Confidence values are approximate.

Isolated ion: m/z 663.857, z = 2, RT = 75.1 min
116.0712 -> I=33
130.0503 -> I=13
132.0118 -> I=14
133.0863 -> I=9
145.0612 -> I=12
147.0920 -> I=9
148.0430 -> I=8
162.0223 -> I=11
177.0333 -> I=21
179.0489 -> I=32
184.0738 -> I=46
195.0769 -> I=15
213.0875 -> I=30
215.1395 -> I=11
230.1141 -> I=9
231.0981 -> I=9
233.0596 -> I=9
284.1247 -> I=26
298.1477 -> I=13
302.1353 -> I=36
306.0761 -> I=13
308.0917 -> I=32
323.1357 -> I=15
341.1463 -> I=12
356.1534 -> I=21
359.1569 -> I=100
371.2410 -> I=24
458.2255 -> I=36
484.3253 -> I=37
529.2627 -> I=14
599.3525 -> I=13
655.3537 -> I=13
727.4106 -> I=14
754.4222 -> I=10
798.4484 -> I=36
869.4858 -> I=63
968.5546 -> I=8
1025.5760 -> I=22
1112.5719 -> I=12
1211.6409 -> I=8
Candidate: [Acetyl]-STAGVAAQDIRVP [0.99]
Intensity explained: 65%
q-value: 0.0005
Source protein: ERBB receptor feedback inhibitor 1 (Errfi1, Q99JZ7)
Position in protein: 2-14
Protein's organism: Mus musculus
Observed mass: 1325.699 Da
Interpreted peaks: 116.0712 y1 | 215.1395 y2 | 371.2410 y3 | 484.3253 y4 | 599.3525 y5 | 727.4106 y6 | 798.4484 y7 | 869.4858 y8 | 968.5546 y9 | 1025.5760 y10 | 130.0503 b1 | 231.0981 b2 | 302.1353 b3 | 359.1569 b4 | 458.2255 b5 | 529.2627 b6 | 1112.5719 b11 | 1211.6409 b12 | 213.0875 b2-H2O | 284.1247 b3-H2O | 341.1463 b4-H2O | 230.1141 TAG internal

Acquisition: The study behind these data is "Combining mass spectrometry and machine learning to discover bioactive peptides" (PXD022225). Origin (species): Mus musculus. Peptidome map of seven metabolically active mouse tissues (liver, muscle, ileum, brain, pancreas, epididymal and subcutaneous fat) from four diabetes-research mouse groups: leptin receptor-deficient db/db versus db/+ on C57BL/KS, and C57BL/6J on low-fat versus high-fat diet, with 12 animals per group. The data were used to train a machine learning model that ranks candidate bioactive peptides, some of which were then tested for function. Sample details: material: liver; strain: C57BL/KS; genotype: Lepr db/+; health: lean control; time: age 15 weeks. Digestion: none; peptides measured without protease treatment. Fragmentation technique: HCD.